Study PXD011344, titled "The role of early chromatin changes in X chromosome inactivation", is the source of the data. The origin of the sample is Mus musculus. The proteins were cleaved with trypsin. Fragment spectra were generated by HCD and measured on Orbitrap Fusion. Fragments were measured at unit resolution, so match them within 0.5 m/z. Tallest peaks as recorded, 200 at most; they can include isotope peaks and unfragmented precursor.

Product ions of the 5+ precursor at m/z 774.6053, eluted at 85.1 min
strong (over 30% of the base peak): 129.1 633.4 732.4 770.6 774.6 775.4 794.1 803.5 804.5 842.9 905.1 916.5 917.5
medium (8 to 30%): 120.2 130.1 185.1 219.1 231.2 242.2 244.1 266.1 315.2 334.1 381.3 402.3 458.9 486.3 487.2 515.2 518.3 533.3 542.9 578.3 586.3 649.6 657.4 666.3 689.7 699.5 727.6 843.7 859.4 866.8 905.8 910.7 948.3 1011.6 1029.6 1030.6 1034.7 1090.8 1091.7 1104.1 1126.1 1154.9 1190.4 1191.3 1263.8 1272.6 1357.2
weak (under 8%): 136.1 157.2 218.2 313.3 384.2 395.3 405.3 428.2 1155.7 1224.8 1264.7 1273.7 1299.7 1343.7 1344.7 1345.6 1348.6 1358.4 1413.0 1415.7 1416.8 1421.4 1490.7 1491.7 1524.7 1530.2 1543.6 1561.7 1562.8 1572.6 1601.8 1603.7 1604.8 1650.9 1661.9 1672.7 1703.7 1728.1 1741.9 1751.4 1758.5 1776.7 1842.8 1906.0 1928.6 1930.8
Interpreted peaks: 218.2 y2; 381.3 y3; 518.3 y4; 633.4 y5; 732.4 y6; 803.5 y7; 402.3 y7^2+; 916.5 y8; 458.9 y8^2+; 1029.6 y9; 1272.6 y11; 1343.7 y12; 266.1 b2; 395.3 b3; 657.4 b5; 486.3 b8^2+; 542.9 b9^2+; 649.6 b11^2+; 666.3 b17^3+; 689.7 b18^3+; 1090.8 b19^2+; 727.6 b19^3+; 1154.9 b20^2+; 1190.4 b21^2+; 794.1 b21^3+; 1263.8 b22^2+; 866.8 b23^3+; 905.1 b24^3+; 129.1 y1-H2O; 1011.6 y9-H2O; 842.9 b22^3+ or b14^2+; 120.2 immonium F; 136.1 immonium Y; 804.5 y7 13C; 917.5 y8 13C; 1030.6 y9 13C; 1273.7 y11 13C
Candidate sequences:
1) KHEDFDKAINVQEEKIAALQAFADQLIAVDHYAK: very strong, 99%
Formula: C174H270N46O54; Error: +2.7 ppm; Intensity explained: 59%; Backbone bonds with an ion: 22 of 33; Protein's organism: Mus musculus; Observed mass: 3867.990 Da; Order not shown by the fragments: K1-H2, D4-F5, D6-A8, N10-V11, Q12-A17, A33-K34